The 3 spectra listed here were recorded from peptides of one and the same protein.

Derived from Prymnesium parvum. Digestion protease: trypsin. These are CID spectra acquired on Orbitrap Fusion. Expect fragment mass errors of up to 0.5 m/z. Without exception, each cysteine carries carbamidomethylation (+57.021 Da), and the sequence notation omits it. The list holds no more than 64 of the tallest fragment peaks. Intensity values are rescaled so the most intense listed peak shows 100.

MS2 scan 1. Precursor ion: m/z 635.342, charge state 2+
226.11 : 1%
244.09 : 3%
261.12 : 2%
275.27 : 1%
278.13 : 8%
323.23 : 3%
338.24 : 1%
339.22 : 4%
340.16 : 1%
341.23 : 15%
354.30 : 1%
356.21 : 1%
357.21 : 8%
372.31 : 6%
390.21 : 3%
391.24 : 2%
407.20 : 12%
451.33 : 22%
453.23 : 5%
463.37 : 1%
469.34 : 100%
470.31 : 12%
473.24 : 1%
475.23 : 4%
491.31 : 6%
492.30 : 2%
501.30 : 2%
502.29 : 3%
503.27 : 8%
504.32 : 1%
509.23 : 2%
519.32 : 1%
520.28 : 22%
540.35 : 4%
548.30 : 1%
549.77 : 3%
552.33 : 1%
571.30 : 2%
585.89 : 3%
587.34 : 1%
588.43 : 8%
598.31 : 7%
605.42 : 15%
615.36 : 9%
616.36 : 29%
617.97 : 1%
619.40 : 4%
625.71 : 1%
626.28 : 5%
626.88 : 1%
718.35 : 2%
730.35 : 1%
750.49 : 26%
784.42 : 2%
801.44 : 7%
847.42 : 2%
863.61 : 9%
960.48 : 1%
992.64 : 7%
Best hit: YNELLPAPPGAK
Posterior probability: 0.99
Identified fragments:
372.31: y4
469.34: y5
540.35: y6
750.49: y8
863.61: y9
992.64: y10
278.13: b2
407.20: b3
520.28: b4
801.44: b7
451.33: y5-H2O
619.40: y7-H2O
261.12: b2-NH3
390.21: b3-NH3
502.29: b4-H2O
503.27: b4-NH3
615.36: b5-H2O
616.36: b5-NH3
784.42: b7-NH3
605.42: a5
470.31: y5 isotope
504.32: b4-NH3 isotope

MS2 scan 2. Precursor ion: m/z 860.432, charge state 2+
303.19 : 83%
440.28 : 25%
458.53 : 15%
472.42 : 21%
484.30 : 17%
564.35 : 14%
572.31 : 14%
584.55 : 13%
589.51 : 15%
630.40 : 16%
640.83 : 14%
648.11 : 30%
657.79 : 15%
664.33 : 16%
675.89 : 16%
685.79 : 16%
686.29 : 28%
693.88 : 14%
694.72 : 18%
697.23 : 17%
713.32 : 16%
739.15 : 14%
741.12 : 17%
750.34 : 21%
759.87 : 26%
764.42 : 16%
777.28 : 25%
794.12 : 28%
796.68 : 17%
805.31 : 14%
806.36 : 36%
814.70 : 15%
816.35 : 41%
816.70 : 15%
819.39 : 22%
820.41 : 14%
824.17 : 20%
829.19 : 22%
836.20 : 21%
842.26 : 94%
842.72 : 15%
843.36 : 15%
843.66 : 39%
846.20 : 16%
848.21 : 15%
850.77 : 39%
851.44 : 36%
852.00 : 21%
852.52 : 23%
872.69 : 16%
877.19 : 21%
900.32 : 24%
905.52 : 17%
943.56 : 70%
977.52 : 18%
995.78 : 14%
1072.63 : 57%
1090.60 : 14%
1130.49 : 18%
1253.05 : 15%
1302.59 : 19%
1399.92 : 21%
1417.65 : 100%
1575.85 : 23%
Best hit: YLEGGKEAGGQLVDQR
Posterior probability: 0.99
Identified fragments:
303.19: y2
872.69: y8
943.56: y9
472.42: y9 2+
1072.63: y10
657.79: y13 2+
648.11: b6
777.28: b7
848.21: b8
905.52: b9
1090.60: b11
1302.59: b13
1417.65: b14
630.40: y5 or b6-H2O
851.44: precursor-H2O 2+

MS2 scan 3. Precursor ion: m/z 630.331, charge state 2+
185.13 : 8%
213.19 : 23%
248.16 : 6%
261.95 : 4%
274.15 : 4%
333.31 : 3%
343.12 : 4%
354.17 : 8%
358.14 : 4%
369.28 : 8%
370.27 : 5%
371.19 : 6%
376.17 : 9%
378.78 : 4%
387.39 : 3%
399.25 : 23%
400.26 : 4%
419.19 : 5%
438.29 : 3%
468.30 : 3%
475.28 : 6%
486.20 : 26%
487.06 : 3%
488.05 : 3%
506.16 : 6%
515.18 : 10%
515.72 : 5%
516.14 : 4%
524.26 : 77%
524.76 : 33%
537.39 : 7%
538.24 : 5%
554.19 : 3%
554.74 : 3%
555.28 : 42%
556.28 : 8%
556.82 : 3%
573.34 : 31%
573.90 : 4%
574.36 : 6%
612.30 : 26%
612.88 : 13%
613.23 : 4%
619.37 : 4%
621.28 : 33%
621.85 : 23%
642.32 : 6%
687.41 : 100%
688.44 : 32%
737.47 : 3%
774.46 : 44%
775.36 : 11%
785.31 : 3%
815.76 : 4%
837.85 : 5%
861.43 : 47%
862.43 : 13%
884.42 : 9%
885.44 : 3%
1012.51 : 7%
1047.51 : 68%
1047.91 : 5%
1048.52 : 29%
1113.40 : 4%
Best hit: LVWSSPDVQTK
Posterior probability: 0.99
Identified fragments:
248.16: y2
376.17: y3
475.28: y4
687.41: y6
774.46: y7
861.43: y8
1047.51: y9
524.26: y9 2+
573.90: y10 2+
213.19: b2
399.25: b3
486.20: b4
573.34: b5
785.31: b7
884.42: b8
1012.51: b9
358.14: y3-H2O
515.18: y9-H2O 2+
468.30: b4-H2O
555.28: b5-H2O
185.13: a2
371.19: a3
642.32: a6
621.28: precursor-H2O 2+
400.26: b3 isotope
487.06: b4 isotope
556.28: b5-H2O isotope
688.44: y6 isotope
775.36: y7 isotope
862.43: y8 isotope
885.44: b8 isotope

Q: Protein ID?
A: DUF6815 domain-containing protein (AB1Y20_002247, A0AB34J8L2).

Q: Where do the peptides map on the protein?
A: YNELLPAPPGAK (66-77), LVWSSPDVQTK (177-187), YLEGGKEAGGQLVDQR (308-323).

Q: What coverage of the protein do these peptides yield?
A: Coverage: 39 of 479 residues, 8%.